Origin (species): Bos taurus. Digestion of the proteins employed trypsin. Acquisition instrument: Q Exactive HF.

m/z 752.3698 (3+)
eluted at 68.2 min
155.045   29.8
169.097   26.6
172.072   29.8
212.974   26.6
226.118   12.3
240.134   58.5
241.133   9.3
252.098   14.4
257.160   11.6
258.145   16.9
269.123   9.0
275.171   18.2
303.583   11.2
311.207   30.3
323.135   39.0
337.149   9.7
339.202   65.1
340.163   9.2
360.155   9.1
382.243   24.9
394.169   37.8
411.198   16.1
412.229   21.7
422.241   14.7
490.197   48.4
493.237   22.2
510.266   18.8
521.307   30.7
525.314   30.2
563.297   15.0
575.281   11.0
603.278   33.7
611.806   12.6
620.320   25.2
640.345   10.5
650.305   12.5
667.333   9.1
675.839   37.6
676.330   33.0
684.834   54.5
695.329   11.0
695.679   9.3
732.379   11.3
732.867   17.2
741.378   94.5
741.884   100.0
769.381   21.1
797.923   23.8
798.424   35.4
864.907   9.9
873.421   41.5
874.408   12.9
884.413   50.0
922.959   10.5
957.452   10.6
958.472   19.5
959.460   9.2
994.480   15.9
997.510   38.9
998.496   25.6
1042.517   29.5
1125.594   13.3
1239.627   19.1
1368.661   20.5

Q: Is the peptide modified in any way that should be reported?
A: Yes, the following: trioxidation on C7.

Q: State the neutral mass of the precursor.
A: It comes to 2254.088 Da, via (m/z − 1.00728) × 3.

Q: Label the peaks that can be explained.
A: b2-NH3+ 155.045; int. PA 169.097; b2+ 172.072; int. PAA 240.134; a3+ 241.133; b3-NH3+ 252.098; y2-H2O+ 257.160; y2-NH3+ 258.145; b3+ 269.123; y2+ 275.171; b4-NH3+ 323.135; int. PAAV 339.202; b4+ 340.163; b5-NH3+ 394.169; b5+ 411.198; y3+ 412.229; int. PAAVC(+47.98) 490.197; b6-NH3+ 493.237; b6+ 510.266; y4+ 525.314; y9++ 563.297; int. PAAVC(+47.98)L 603.278; y10-NH3++ 611.806; y10++ 620.320; y5+ 640.345; y11-H2O++ 675.839; y11-NH3++ 676.330; y11++ 684.834; y12-H2O++ 732.379; y12-NH3++ 732.867; y12++ 741.378; y12++ isotope 741.884; y6+ 769.381; y13++ 797.923; y13++ isotope 798.424; y14-NH3++ 864.907; y14++ 873.421; y7+ 884.413; y15++ 922.959; y16++ 958.472; y18++ 1042.517; y9+ 1125.594; y10+ 1239.627; y11+ 1368.661

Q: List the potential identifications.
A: GNPAAVC(+47.98)LLENKLDEDLHQK [fairly confident, 90%]

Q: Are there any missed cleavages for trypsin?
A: The count is 1, after K12.

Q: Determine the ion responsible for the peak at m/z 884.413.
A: It is y7+ at m/z 884.413: the last 7 residues (DEDLHQK), charge 1+.

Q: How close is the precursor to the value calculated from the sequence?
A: The m/z calculates to 752.3706, so the error is -1.1 ppm.